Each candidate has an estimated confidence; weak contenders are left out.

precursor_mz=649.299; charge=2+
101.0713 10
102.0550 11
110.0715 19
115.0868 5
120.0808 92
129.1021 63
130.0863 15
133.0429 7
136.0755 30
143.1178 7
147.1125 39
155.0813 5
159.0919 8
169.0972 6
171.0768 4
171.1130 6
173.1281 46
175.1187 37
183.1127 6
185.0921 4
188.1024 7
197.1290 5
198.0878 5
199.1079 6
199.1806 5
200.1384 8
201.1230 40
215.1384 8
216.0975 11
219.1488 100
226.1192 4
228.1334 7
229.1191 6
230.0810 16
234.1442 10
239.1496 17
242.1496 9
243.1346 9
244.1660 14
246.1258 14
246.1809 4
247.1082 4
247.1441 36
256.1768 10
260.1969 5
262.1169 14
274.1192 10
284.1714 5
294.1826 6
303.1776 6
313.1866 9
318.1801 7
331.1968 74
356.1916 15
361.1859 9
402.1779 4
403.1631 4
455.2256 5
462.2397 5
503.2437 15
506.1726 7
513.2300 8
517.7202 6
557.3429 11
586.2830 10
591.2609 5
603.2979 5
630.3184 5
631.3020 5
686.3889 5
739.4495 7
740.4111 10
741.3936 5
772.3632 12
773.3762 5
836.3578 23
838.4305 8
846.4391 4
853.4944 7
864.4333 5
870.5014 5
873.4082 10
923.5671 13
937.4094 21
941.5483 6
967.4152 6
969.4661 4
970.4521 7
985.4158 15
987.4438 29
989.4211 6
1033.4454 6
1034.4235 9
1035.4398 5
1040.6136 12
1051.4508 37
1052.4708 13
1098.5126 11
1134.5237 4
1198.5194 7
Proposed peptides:
#1 VFNTWM(ox)GDPSK (very high)
Mods: oxidation on M6 | Calculated mass: 1296.5809 Da | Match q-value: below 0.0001 | From protein: (S)-3-amino-2-methylpropionate transaminase (A0A7M7LMN5) | Residues whose order the peaks leave open: W5-M6, G7-D8
Annotated peaks: 120.0808 (F immonium) | 129.1021 (y1-H2O) | 130.0863 (y1-NH3) | 147.1125 (y1) | 159.0919 (W immonium) | 219.1488 (a2) | 234.1442 (y2) | 247.1441 (b2) | 313.1866 (y3-H2O) | 331.1968 (y3) | 361.1859 (b3) | 402.1779 (internal-NTW) | 462.2397 (b4) | 503.2437 (y5) | 506.1726 (internal-WM(ox)GD) | 517.7202 (y9-NH3^2) | 586.2830 (y6-CH4SO) | 772.3632 (y7-CH4SO) | 836.3578 (y7) | 873.4082 (y8-CH4SO) | 937.4094 (y8) | 1033.4454 (y9-H2O) | 1034.4235 (y9-NH3) | 1051.4508 (y9) | 1134.5237 (y10-CH4SO) | 1198.5194 (y10)
Further peaks fit a co-eluting peptide: VRVAAIEALPTR (2+), giving 175.1187 (y1) | 256.1768 (b2) | 557.3429 (y5) | 739.4495 (b7) | 870.5014 (y8) | 923.5671 (b9) | 1040.6136 (y10)

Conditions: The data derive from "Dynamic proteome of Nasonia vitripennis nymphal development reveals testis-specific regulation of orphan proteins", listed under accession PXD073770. Taxonomy: Nasonia vitripennis. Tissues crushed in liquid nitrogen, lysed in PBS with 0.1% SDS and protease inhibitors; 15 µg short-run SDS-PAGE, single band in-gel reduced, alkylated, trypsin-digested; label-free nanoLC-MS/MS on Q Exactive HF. Digest: trypsin. Measured on Q Exactive HF.